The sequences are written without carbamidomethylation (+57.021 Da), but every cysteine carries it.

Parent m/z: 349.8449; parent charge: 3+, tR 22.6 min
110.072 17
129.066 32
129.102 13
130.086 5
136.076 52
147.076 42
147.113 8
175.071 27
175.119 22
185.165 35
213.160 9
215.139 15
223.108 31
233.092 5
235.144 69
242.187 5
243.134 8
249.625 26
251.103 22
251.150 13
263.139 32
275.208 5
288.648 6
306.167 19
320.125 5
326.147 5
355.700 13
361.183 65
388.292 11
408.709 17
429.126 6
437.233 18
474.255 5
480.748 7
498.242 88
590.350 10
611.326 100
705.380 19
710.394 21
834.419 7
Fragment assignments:
175.12	y1
361.18	y3
498.24	y4
249.63	y4++
611.33	y5
306.17	y5++
710.39	y6
355.70	y6++
437.23	y7++
480.75	y8++
175.07	b2
320.13	b3-H2O
147.08	a2
185.17	int. VL-CO
213.16	int. VL
223.11	int. SY-CO
233.09	int. SY-H2O
235.14	int. YV-CO
251.10	int. SY
251.15	int. LH
263.14	int. YV
110.07	immonium H
136.08	immonium Y
Candidate sequences:
* SSYVLHGER | 99%
Modifications: none
Taxon: Homo sapiens
Residues whose order the peaks leave open: G7-E8

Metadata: Source species: Homo sapiens. The proteins were cleaved with trypsin. Which fragmentation method? HCD.